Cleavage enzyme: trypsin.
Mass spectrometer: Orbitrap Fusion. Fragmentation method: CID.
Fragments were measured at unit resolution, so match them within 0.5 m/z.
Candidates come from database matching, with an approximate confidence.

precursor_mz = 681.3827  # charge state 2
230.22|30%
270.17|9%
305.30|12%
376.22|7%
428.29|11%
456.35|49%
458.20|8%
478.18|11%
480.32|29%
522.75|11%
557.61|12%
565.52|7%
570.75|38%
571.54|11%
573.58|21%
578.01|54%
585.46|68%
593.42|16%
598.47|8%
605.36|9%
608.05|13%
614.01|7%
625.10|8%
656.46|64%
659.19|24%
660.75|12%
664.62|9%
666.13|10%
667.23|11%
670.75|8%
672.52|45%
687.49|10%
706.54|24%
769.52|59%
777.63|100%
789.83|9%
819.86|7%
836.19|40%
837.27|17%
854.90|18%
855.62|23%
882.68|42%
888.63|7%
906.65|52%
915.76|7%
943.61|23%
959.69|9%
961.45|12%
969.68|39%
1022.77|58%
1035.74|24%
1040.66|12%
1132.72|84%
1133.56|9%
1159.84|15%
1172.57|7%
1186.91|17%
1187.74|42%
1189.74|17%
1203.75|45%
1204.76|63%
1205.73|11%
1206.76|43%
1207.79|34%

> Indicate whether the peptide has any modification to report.
Yes, the peptide bears a TMT 6/10/11-plex tag on the N-terminus.

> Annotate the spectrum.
[(305.30, "y2-NH3"), (376.22, "y3-NH3"), (428.29, "a2"), (456.35, "b2"), (480.32, "y4"), (585.46, "b3"), (593.42, "y5"), (656.46, "b4"), (672.52, "p-H2O²⁺"), (706.54, "y6"), (769.52, "b5"), (777.63, "y7"), (882.68, "b6"), (888.63, "y8-H2O"), (906.65, "y8"), (969.68, "b7"), (1035.74, "y9"), (1040.66, "b8"), (1187.74, "b9")]

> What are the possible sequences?
1) (+229.16)-PEEAILSAFR (99%)

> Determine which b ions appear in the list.
b2, b3, b4, b5, b6, b7, b8 and b9.

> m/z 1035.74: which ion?
Peak at m/z 1035.74, assigned y9: the last 9 residues (EEAILSAFR), charge 1+.

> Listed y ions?
y4, y5, y6, y7, y8 and y9.

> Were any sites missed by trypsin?
No missed sites.